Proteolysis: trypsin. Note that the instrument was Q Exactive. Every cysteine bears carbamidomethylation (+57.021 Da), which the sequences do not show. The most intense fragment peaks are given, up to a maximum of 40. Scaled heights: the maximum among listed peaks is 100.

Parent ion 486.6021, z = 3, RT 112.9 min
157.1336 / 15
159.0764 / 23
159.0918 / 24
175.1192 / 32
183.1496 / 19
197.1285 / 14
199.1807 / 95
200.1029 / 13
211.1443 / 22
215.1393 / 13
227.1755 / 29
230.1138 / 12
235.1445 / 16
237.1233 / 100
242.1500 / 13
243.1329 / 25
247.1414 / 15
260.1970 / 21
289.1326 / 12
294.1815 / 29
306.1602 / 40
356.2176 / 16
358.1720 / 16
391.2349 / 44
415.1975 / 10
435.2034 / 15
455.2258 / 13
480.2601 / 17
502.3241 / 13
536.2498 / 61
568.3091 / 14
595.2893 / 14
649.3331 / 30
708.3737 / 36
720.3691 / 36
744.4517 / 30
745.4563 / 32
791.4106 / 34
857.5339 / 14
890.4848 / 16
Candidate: SAAQPLVAAITEMR [firm]
Error: +9.4 ppm; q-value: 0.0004; Measured neutral mass: 1456.784 Da; Order taken from the database: S1-A2
Peak assignments:
y4+ 536.2498
y2+ 306.1602
y6+ 720.3691
y7+ 791.4106
y1+ 175.1192
y5+ 649.3331
b2+ 159.0764
y8+ 890.4848
b4+ 358.1720
y3+ 435.2034
b6+ 568.3091
b5+ 455.2258
int. VAA 242.1500
b3+ 230.1138
y2-NH3+ 289.1326